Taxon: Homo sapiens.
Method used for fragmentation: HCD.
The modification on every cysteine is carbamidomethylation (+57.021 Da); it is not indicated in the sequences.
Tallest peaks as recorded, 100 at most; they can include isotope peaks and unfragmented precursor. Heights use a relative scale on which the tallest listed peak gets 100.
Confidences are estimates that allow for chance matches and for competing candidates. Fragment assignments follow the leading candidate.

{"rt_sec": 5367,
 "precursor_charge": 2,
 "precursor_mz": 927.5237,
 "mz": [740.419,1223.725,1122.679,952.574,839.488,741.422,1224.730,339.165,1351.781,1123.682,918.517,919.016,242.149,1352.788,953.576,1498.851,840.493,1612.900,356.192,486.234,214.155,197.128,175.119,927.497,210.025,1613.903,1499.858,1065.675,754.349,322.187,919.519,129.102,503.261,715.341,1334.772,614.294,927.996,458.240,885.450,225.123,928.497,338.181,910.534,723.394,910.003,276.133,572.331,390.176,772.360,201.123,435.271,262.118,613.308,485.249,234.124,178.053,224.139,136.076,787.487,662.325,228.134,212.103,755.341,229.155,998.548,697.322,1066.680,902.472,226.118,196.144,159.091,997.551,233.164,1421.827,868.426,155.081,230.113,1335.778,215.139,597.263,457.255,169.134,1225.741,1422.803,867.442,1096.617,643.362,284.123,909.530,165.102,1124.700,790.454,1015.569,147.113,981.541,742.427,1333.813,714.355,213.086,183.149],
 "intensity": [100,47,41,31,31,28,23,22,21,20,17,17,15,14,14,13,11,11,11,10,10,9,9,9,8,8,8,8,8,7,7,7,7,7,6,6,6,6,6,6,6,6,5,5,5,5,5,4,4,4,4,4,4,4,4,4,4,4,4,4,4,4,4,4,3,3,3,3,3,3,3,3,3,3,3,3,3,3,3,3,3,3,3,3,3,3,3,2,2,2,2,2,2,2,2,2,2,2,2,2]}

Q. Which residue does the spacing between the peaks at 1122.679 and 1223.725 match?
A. The separation is 101.046, consistent with threonine (T) at residue mass 101.048.

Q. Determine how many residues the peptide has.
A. It contains 16 residues.

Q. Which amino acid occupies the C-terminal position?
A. Arginine, R.

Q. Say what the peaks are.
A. 175.119 [y1], 322.187 [y2], 435.271 [y3], 572.331 [y4], 643.362 [y5], 740.419 [y6], 839.488 [y7], 952.574 [y8], 1122.679 [y10], 1223.725 [y11], 1351.781 [y12], 1498.851 [y13], 1612.900 [y14], 242.149 [b2], 356.192 [b3], 503.261 [b4], 902.472 [b8], 723.394 [y6-NH3], 224.139 [b2-H2O], 225.123 [b2-NH3], 338.181 [b3-H2O], 339.165 [b3-NH3], 485.249 [b4-H2O], 486.234 [b4-NH3], 613.308 [b5-H2O], 614.294 [b5-NH3], 714.355 [b6-H2O], 715.341 [b6-NH3], 772.360 [b7-NH3], 885.450 [b8-NH3], 997.551 [b9-H2O], 1096.617 [b10-H2O], 214.155 [a2], 918.517 [p-H2O²⁺], 169.134 [internal VP-CO], 197.128 [internal VP], 212.103 [internal QT-H2O], 228.134 [internal LN], 230.113 [internal QT], 234.124 [internal NF-CO], 262.118 [internal NF], 276.133 [internal FQ], 390.176 [internal NFQ], 741.422 [y6 isotope], 742.427 [y6 2nd isotope], 840.493 [y7 isotope], 919.016 [p-H2O²⁺ isotope], 919.519 [p-H2O²⁺ 2nd isotope], 953.576 [y8 isotope], 998.548 [b9-H2O isotope], 1123.682 [y10 isotope], 1224.730 [y11 isotope], 1225.741 [y11 2nd isotope], 1352.788 [y12 isotope], 1499.858 [y13 isotope], 1613.903 [y14 isotope]

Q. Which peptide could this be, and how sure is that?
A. {"QLNFQTGLLVPAHIFR": "high"}

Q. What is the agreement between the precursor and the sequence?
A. +0.9 ppm, based on a calculated m/z of 927.5229.

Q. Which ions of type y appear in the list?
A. y1, y2, y3, y4, y5, y6, y7, y8, y10, y11, y12, y13 and y14.

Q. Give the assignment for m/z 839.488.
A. m/z 839.488, ion y7, the last 7 residues (VPAHIFR), charge 1+.

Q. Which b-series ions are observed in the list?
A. b2, b3, b4 and b8.